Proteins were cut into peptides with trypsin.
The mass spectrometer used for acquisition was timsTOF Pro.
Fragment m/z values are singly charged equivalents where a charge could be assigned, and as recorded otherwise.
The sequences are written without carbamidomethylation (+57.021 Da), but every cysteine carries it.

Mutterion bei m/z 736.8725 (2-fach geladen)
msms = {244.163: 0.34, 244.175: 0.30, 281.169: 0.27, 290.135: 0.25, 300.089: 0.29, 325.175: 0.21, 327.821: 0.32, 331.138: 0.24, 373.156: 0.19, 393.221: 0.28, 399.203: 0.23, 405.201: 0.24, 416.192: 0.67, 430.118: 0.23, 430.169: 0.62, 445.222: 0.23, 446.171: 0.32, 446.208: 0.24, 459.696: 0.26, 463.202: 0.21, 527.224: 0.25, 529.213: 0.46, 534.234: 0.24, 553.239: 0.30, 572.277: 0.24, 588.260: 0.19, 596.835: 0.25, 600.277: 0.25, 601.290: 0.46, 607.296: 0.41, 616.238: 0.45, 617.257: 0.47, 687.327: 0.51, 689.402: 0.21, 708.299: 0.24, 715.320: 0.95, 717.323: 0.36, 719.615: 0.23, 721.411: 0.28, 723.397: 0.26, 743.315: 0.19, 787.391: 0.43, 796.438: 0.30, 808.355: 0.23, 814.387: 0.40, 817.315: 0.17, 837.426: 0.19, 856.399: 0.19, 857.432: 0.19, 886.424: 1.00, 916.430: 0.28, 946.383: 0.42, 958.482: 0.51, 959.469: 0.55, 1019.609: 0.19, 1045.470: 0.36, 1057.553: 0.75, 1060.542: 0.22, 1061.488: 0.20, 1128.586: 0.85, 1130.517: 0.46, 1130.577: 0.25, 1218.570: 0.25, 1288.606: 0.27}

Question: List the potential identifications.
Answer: ALCAVYEHWVPK
Certainty: 99%

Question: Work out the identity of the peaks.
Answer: 244.16 y2 | 958.48 y7 | 1057.55 y8 | 1128.59 y9 | 1288.61 y10 | 416.19 b4 | 1130.52 b9